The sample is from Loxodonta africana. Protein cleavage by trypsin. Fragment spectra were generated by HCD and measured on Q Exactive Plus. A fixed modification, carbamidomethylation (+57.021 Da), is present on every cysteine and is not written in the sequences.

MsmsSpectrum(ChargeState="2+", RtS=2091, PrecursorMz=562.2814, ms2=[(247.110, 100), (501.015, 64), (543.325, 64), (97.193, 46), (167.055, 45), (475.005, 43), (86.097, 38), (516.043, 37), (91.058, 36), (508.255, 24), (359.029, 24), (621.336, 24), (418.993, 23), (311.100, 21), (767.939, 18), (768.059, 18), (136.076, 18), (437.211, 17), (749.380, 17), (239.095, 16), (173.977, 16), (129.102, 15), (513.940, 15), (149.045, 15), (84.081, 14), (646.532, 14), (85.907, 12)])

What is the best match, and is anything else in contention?
VEHAALQQPM
Probability: 99%
Other possibilities: none close

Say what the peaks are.
86.10: L/I immonium; 247.11: y2; 437.21: b4; 508.26: b5; 621.34: b6; 749.38: b7

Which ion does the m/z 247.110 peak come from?
What appears at m/z 247.110 is y2, namely the last 2 residues (PM), charge 1+.

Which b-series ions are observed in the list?
b4, b5, b6 and b7.